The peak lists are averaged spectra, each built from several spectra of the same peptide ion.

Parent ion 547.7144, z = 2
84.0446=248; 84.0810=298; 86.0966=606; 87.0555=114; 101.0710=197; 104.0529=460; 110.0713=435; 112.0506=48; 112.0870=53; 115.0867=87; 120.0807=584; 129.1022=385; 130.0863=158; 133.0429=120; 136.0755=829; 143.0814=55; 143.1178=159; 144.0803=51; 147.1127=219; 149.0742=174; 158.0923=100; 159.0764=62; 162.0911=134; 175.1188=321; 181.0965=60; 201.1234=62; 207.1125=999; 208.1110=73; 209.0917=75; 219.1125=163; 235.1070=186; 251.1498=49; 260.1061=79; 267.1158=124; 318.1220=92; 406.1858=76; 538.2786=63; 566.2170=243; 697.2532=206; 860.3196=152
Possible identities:
1. SFYMC(+57.02)AC(+57.02)R 0.99
PTMs: carbamidomethylation on C5 and carbamidomethylation on C7
Elemental formula: C45H67N13O13S3
Calculated monoisotopic mass: 1093.4143 Da
Intensity explained: 51%
Identified fragments:
| m/z | ion |
|---|---|
| 175.1188 | y1 |
| 406.1858 | y3 |
| 566.2170 | y4 |
| 697.2532 | y5 |
| 860.3196 | y6 |
| 235.1070 | b2 |
| 158.0923 | y1-NH3 |
| 318.1220 | y2-NH3 |
| 207.1125 | a2 |
| 104.0529 | M immonium |
| 112.0870 | R-NH3 immonium |
| 120.0807 | F immonium |
| 133.0429 | C(cam) immonium |
| 136.0755 | Y immonium |

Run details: The material is from Escherichia coli. Method used for fragmentation: HCD.